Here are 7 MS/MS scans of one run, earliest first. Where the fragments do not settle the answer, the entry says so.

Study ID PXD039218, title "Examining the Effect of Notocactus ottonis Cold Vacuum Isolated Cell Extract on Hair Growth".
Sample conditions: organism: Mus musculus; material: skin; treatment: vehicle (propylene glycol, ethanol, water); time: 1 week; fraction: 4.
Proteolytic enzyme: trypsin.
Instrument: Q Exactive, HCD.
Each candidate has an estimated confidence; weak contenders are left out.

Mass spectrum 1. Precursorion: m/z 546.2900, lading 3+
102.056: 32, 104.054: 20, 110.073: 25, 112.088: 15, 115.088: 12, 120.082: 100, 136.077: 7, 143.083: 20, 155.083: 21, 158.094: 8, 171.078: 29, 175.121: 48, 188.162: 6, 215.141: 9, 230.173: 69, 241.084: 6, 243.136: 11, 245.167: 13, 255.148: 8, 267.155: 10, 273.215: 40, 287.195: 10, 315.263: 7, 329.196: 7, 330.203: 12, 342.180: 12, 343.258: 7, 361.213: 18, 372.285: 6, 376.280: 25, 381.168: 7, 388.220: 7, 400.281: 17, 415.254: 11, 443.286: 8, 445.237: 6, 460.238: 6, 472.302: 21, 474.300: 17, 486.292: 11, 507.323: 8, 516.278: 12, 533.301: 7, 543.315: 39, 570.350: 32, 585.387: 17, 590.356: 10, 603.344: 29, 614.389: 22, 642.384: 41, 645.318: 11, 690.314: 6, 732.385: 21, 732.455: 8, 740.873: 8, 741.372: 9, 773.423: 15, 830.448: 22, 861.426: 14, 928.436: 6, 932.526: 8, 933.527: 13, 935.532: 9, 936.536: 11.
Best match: [TMT6plex]-MLEEELEAMRR picked at isotope +1 (prob. 99%)
Modified residues: a TMT 6/10/11-plex tag on the N-terminus
Cleavages seen: 7 of 10
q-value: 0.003
Precursor neutral mass: 1635.848 Da (M+1 peak)
Residues the ladder does not order: L6-E7, A8-R10
Ion assignments:
102.056 Imm-E
104.054 Imm-M
112.088 Imm-R-NH3
158.094 y1-NH3
175.121 y1
230.173 whole tag
267.155 y4^2
361.213 b1
388.220 y6^2
445.237 y3-NH3
474.300 b2
516.278 y4-NH3
533.301 y4
603.344 b3
645.318 y5-NH3
732.385 b4
861.426 b5

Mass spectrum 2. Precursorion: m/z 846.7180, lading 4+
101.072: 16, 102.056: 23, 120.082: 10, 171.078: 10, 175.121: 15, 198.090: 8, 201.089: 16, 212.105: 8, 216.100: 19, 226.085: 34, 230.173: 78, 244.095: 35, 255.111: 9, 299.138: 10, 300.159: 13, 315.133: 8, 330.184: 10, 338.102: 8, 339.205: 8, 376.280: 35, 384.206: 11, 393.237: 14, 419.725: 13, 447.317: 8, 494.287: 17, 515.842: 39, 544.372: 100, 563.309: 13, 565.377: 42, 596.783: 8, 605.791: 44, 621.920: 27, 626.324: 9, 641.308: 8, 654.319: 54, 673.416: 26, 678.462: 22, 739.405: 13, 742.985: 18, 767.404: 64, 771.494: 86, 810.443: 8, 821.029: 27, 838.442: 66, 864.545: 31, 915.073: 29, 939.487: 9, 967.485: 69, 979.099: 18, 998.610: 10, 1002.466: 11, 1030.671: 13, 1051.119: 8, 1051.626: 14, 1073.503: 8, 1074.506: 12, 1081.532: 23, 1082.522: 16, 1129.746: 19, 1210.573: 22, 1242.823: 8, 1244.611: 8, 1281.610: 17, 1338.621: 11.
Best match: [TMT6plex]-YTC[Carbamidomethyl]LAENEAGSQTSVGELIVK[TMT6plex]EPAK[TMT6plex] picked at isotope +2 (prob. 98%)
Modified residues: a TMT 6/10/11-plex tag on the N-terminus, carbamidomethylation on C3, a TMT 6/10/11-plex tag on K21 and a TMT 6/10/11-plex tag on K25
Cleavages seen: 23 of 24
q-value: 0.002
Precursor neutral mass: 3382.843 Da (M+2 peak)
Residues the ladder does not order: G10-S11
Ion assignments:
101.072 Imm-Q
102.056 Imm-E
198.090 internal-SQ-H2O
201.089 internal-AE
216.100 internal-SQ
226.085 internal-EN-H2O
230.173 whole tag
244.095 internal-EN
300.159 internal-GEL
315.133 internal-AEN
376.280 y1
393.237 b1
447.317 y2
494.287 b2
515.842 y5^2
544.372 y3
565.377 y6^2
621.920 y7^2
626.324 a3
654.319 b3
673.416 y4
678.462 y8^2
739.405 a4
742.985 y9^2
767.404 b4
771.494 y10^2
810.443 a5
821.029 y11^2
838.442 b5
864.545 y12^2
915.073 y13^2
939.487 a6
967.485 b6
979.099 y14^2
1030.671 y5
1051.119 y16^2
1051.626 y16^2 13C
1081.532 b7
1129.746 y6
1210.573 b8
1242.823 y7
1281.610 b9

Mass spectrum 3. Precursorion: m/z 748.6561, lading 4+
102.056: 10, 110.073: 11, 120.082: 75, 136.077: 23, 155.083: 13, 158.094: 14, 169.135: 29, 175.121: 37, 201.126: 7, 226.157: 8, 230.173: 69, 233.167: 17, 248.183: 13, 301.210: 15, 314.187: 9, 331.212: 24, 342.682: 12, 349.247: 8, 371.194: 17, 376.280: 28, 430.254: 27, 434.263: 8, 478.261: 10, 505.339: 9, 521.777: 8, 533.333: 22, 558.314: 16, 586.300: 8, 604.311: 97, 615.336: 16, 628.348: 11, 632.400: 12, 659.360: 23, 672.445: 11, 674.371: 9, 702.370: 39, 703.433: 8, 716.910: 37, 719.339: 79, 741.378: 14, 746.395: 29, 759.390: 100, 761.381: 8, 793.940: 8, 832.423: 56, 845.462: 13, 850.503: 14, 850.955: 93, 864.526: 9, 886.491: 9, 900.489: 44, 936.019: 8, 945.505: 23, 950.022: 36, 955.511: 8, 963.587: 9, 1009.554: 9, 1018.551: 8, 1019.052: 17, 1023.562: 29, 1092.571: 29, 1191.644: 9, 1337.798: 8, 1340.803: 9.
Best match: [TMT6plex]-AEQGSGPVSGEK[TMT6plex]DVVFLIDGSEGVR picked at isotope +1 (prob. 99%)
Modified residues: a TMT 6/10/11-plex tag on the N-terminus and a TMT 6/10/11-plex tag on K12
Cleavages seen: 16 of 24
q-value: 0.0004
Precursor neutral mass: 2990.595 Da (M+1 peak)
Residues the ladder does not order: P7-V8, S9-D13, G20-E22, G23-V24
Ion assignments:
102.056 Imm-E
120.082 Imm-F
155.083 internal-GP
158.094 y1-NH3
175.121 y1
230.173 whole tag
301.210 b1
314.187 y3-NH3
331.212 y3
430.254 b2
558.314 b3
586.300 y6-H2O
604.311 y6
615.336 b4
659.360 internal-GEK[TMT6plex]D
674.371 a5
702.370 b5
719.339 y7
741.378 b6-H2O
759.390 b6
832.423 y8
850.955 b13^2
900.489 b14^2
945.505 y9
950.022 b15^2
955.511 b8
1009.554 y17-H2O^2
1018.551 y17^2
1019.052 y17^2 13C
1023.562 b16^2
1092.571 y10
1191.644 y11

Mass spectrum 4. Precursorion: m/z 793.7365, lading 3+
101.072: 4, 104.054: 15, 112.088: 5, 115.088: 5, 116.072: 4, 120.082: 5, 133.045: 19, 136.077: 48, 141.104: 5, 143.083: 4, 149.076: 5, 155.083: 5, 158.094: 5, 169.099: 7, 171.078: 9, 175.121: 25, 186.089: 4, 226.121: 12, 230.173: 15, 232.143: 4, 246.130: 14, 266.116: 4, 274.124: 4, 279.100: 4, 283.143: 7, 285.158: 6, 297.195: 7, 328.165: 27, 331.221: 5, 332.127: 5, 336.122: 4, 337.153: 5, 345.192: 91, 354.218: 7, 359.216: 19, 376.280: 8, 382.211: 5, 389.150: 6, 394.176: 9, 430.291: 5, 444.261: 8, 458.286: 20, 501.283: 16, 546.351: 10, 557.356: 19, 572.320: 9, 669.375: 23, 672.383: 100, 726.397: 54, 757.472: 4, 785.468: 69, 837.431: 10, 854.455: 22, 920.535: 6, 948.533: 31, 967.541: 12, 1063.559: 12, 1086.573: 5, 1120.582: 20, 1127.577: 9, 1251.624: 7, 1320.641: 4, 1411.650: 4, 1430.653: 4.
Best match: [TMT6plex]-EVVDLYNGMC[Carbamidomethyl]LQGPAGVP[Oxidation]GR picked at isotope +2 (prob. 55%)
Precursor neutral mass: 2378.188 Da (M+2 peak)
Ion assignments:
101.072 Imm-Q
104.054 Imm-M
112.088 Imm-R-NH3
133.045 Imm-C(cam)
136.077 Imm-Y
141.104 internal-PA-CO
143.083 internal-P[Oxidation]G-CO
155.083 internal-GP
158.094 y1-NH3
169.099 internal-PA
171.078 internal-P[Oxidation]G
175.121 y1
186.089 internal-QG
226.121 internal-GPA
230.173 whole tag
232.143 y2
246.130 internal-C[Carbamidomethyl]L-CO
274.124 internal-C[Carbamidomethyl]L
283.143 internal-QGP
328.165 y3-NH3
331.221 a1
345.192 y3
359.216 b1
430.291 a2
444.261 y4
458.286 b2
501.283 y5
557.356 b3
572.320 y6
669.375 y7
672.383 b4
726.397 y8
757.472 a5
785.468 b5
837.431 y9-NH3
854.455 y9
920.535 a6
948.533 b6
967.541 y10
1127.577 y11

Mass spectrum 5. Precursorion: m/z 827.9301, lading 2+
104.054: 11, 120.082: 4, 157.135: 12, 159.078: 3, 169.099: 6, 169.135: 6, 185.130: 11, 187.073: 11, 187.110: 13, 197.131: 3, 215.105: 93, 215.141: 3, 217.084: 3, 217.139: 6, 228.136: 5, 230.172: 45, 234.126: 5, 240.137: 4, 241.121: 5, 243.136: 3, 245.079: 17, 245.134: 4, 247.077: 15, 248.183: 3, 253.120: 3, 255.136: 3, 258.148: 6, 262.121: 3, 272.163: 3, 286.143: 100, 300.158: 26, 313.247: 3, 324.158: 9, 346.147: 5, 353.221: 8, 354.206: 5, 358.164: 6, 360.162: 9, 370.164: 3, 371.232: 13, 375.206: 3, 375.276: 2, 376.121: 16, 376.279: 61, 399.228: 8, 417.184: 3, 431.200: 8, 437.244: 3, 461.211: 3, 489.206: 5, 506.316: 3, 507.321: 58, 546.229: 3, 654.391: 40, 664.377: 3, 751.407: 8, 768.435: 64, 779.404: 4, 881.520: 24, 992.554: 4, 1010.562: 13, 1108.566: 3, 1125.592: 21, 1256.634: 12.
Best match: VDALMDEINFMK[TMT6plex] (prob. 99%)
Modified residues: a TMT 6/10/11-plex tag on K12
Cleavages seen: 10 of 11
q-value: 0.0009
Precursor neutral mass: 1653.846 Da
Residues the ladder does not order: V1-D2
Ion assignments:
104.054 Imm-M
120.082 Imm-F
157.135 internal-AL-CO
159.078 internal-DA-CO
185.130 internal-AL
187.073 internal-DA
187.110 a2
215.105 b2
215.141 internal-EI-CO
217.084 internal-DE-CO
217.139 internal-LM-CO
228.136 internal-IN
230.172 whole tag
234.126 internal-NF-CO
243.136 internal-EI
245.079 internal-DE
245.134 internal-LM
247.077 internal-MD
258.148 a3
262.121 internal-NF
286.143 b3
300.158 internal-DAL
358.164 internal-DEI
360.162 internal-LMD
371.232 a4
375.206 internal-INF
376.121 internal-MDE
376.279 y1
399.228 b4
431.200 internal-DALM
489.206 internal-LMDE
507.321 y2
654.391 y3
751.407 y4-NH3
768.435 y4
881.520 y5
992.554 y6-H2O
1010.562 y6
1108.566 y7-NH3
1125.592 y7
1256.634 y8

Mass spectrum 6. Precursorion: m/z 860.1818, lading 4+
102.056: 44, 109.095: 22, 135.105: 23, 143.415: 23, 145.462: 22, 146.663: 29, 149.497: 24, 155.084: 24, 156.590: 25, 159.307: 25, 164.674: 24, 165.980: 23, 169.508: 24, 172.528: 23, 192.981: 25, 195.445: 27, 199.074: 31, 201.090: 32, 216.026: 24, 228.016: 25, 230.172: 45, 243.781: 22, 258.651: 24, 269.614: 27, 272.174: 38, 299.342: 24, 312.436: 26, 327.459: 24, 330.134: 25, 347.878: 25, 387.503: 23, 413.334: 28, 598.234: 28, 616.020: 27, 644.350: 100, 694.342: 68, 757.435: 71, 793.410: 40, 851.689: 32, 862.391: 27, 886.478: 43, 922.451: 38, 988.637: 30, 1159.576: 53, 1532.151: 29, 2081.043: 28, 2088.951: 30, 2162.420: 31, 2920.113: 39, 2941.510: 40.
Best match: [TMT6plex]-VAEDLESEGLMAEEVQAVQQQEVYGAMPR picked at isotope +2 (prob. 90%)
Modified residues: a TMT 6/10/11-plex tag on the N-terminus
Cleavages seen: 8 of 28
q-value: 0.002
Precursor neutral mass: 3436.698 Da (M+2 peak)
Residues the ladder does not order: V1-D4, S7-G9, L10-Q21, Y24-M27, P28-R29
Ion assignments:
102.056 Imm-E
230.172 whole tag
272.174 y2
330.134 internal-AEE
644.350 b4
694.342 y6
757.435 b5
793.410 y7
886.478 b6
922.451 y8
1159.576 b9

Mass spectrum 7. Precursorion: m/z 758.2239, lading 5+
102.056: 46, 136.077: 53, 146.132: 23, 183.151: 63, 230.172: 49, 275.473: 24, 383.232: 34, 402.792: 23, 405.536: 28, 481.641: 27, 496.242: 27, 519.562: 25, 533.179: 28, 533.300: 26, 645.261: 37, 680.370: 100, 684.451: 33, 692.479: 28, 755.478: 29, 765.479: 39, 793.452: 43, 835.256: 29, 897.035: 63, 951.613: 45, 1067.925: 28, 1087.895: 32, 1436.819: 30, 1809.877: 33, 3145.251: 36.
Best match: [TMT6plex]-TMAFLEEELPITAC[Carbamidomethyl]GVYTYGK[TMT6plex]PVPGLVTLR picked at isotope +3 (prob. 60%)
Precursor neutral mass: 3786.083 Da (M+3 peak)
Ion assignments:
102.056 Imm-E
136.077 Imm-Y
230.172 whole tag
383.232 internal-PITA
533.300 b3
680.370 b4
755.478 y7
793.452 b5
897.035 y14^2
951.613 y9